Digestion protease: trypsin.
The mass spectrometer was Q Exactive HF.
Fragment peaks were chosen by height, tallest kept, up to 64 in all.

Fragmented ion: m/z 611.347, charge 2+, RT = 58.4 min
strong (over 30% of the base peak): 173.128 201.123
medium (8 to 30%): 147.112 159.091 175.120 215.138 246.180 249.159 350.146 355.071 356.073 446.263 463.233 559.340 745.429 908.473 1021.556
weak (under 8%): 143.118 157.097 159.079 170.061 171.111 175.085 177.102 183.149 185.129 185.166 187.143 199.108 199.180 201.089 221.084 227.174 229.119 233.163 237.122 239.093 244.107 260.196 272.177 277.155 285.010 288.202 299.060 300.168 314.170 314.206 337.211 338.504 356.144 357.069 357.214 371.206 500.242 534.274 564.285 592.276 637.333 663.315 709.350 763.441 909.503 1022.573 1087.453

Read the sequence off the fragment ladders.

The precursor, m/z 611.347 with charge state 2+, has neutral mass 1220.679 Da.

The y series goes from the C-terminus, and its starting value is water plus a proton (19.018):
y1 147.112: +128.094 = K
y2 246.180: +99.068 = V
y4 446.263: +200.083 = possibly A + E (order not shown)
y5 559.340: +113.077 = L/I
y6 745.429: +186.089 = W
y7 908.473: +163.044 = Y
y8 1021.556: +113.083 = L/I
MH+ exceeds the last y ion by 200.13, corresponding to possibly L/I + S, or T + V (order not shown)

b series from the N-terminal end, starting value H+ (1.007):
b2 201.123: +200.116 = possibly L/I + S, or T + V (order not shown)
b3 314.206: +113.083 = L/I

So far the sequence reads <gap 200.116>LYWL<gap 200.083>VK, with masses in place of the unread parts. I and L are not distinguished.

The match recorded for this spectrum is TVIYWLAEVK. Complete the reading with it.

200.116: TV, 200.116 by calculation
200.083: AE, 200.080 by calculation
The whole peptide comes to 1220.681 Da, against 1220.679 measured.

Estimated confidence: confident
Peak identities: 147.112 [y1], 159.091 [imm. W], 173.128 [a2], 185.129 [int LA], 201.123 [b2], 229.119 [int EV], 246.180 [y2], 249.159 [int IY-CO], 272.177 [int WL-CO], 277.155 [int IY], 300.168 [int WL], 314.170 [int LAE], 314.206 [b3], 350.146 [int YW], 357.214 [y3-H2O], 371.206 [int WLA], 446.263 [y4], 463.233 [int IYW], 559.340 [y5], 745.429 [y6], 908.473 [y7], 1021.556 [y8]